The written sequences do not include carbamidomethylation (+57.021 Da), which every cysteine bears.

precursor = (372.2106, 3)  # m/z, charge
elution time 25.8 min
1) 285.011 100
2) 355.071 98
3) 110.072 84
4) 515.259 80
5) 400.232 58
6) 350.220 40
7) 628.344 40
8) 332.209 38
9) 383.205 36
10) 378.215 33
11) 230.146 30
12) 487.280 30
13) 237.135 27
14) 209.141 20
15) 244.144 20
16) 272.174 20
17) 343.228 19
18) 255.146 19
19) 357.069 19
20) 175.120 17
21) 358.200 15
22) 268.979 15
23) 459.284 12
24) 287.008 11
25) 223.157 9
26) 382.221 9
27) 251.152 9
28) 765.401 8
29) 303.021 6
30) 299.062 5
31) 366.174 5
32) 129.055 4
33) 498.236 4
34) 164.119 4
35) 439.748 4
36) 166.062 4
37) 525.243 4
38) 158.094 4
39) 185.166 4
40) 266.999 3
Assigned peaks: [(110.072, "immonium H"), (515.259, "y4"), (400.232, "y3"), (350.220, "b3"), (628.344, "y5"), (332.209, "b3-18"), (383.205, "y6^2+"), (487.280, "b4"), (237.135, "b2"), (209.141, "a2"), (244.144, "b4^2+"), (272.174, "y2"), (255.146, "y2-17"), (175.120, "y1"), (358.200, "b6^2+"), (459.284, "a4"), (223.157, "int. IH-28"), (382.221, "y3-18"), (251.152, "int. IH"), (765.401, "y6"), (498.236, "y4-17"), (439.748, "y7^2+"), (158.094, "y1-17")]
First choice: HVIHIDQPR - 0.99
Mods: none
Chemical formula: C49H79N17O13
Monoisotopic mass: 1113.6043 Da
Explained intensity: 62%
Bond coverage: 7 of 8
Source protein: Neprilysin (MME, P08473)
Residues: 215-223
Order not shown by the fragments: H1-V2

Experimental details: Material from Homo sapiens was analysed. The data were collected using HCD fragmentation.